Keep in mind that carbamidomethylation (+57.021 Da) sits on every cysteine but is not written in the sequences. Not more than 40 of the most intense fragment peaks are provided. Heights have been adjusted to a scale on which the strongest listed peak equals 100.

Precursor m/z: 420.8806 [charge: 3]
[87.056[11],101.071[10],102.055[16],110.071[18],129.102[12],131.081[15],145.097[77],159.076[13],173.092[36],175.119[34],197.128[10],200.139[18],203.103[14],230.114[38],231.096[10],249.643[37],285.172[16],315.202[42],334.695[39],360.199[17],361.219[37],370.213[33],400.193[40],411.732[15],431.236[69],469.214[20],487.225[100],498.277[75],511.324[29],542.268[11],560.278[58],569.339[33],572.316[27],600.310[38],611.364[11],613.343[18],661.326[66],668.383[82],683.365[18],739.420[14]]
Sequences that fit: {"RQDSITEANAR": "firm, 99%"}
Error: -1.5 ppm; Explained intensity: 40%; Bond coverage: 7 of 10; Source protein: Chromosome segregation-related protein (RAM_07990, A0A9R0NT11); Organism: Amycolatopsis mediterranei; Observed mass: 1259.620 Da; Order not fixed by the main ion series: R1-D3, N9-A10
Assigned peaks: immonium N 87.056 | immonium Q 101.071 | immonium E 102.055 | y1 175.119 | y3 360.199 | b3 400.193 | y4 431.236 | b4-H2O 469.214 | b4 487.225 | y5-H2O 542.268 | y5 560.278 | a5 572.316 | b5 600.310 | y6 661.326
Probably mixed in: TAGLHSVR, charge 2, m/z 420.74; its peaks: b2 173.092 | b3 230.114 | y3 361.219 | y4 498.277 | y5 611.364 | y6 668.383 | y7 739.420

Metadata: In terms of species, the sample is from Amycolatopsis mediterranei S699. Cells lysed in SDS/DTT buffer with heat-freeze cycles and bead beating, acetone/TCA precipitation, trypsin digestion (in-solution or in-gel), nanoLC C18 reversed-phase with data-dependent MS/MS on an Orbitrap. Sample conditions: material: cells. Digestion of the proteins employed trypsin. For these measurements the instrument was Q Exactive.